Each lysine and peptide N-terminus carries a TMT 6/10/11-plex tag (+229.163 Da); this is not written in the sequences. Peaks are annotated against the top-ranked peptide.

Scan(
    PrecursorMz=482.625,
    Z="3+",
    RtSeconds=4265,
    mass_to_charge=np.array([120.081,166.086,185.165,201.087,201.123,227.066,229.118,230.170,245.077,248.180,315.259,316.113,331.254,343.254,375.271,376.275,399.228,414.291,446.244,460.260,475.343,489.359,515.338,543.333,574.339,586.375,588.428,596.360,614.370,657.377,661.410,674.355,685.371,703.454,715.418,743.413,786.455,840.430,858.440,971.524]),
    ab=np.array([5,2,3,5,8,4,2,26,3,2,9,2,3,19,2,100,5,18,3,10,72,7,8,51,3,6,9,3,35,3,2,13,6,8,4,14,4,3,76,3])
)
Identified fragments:
mz,ion
201.087,int AE
201.123,int DL-CO
227.066,int ED-H2O
229.118,int DL
230.170,intact tag
245.077,int ED
315.259,a1+
316.113,int AED
343.254,b1+
376.275,y1+
414.291,b2+
475.343,y2+
515.338,a3+
543.333,b3+
586.375,a4+
588.428,y3+
596.360,b4-H2O+
614.370,b4+
703.454,y4+
715.418,a5+
743.413,b5+
840.430,b6-H2O+
858.440,b6+
971.524,b7+
First choice: IAEAEDLVK (firm)
Mods: only the fixed ones | Elemental formula: C59[13C]8H114N12[15N]2O20 | Calculated mass: 1444.8543 Da | Intensity explained: 87% | Protein match: Gamma-soluble NSF attachment protein (gammaSnap1, Q9U6R9) | Protein's organism: Drosophila melanogaster | Order taken from the database: none

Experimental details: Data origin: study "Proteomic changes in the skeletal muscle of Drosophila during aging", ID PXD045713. Sample origin: Drosophila melanogaster. Digestion was done with trypsin. The instrument was Orbitrap Fusion, and the fragmentation method was HCD.